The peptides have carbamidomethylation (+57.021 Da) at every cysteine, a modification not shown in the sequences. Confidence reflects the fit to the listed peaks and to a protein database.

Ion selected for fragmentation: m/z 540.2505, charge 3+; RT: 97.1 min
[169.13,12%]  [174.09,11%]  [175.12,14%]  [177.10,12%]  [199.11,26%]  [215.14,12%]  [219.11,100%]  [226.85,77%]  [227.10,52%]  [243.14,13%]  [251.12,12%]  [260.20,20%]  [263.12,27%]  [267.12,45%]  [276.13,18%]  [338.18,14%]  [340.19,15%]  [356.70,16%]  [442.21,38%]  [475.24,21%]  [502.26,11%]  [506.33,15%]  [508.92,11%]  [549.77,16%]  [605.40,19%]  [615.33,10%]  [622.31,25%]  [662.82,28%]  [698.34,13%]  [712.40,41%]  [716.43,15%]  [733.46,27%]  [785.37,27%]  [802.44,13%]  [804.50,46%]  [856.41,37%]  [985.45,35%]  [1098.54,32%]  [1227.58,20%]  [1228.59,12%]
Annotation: 175.12 (y1+ +R); 338.18 (y2+ +Y); 475.24 (y3+ +H); 622.31 (y4+ +F); 785.37 (y5+ +Y); 856.41 (y6+ +A); 985.45 (y7+ +E); 1098.54 (y8+ +L); 549.77 (y8++); 1227.58 (y9+ +E); 662.82 (y10++ +P); 442.21 (y10+++); 267.12 (a2+); 340.19 (PEL internal)
Rank 1: YMPELEAYFHYR (prob. 0.99)
Monoisotopic mass: 1617.7286 Da
Precursor error: +0.7 ppm
Intensity explained: 37%
Bonds covered: 10 of 11
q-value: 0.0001
Source protein: Oligoribonuclease (orn, Q8XDP0)
Taxon: Escherichia coli

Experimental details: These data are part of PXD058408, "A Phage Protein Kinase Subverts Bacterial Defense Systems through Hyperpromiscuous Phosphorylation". Sampled organism(s): Escherichia coli. Sample details: material: cells. Digestion was done with trypsin. Fragmentation used: HCD.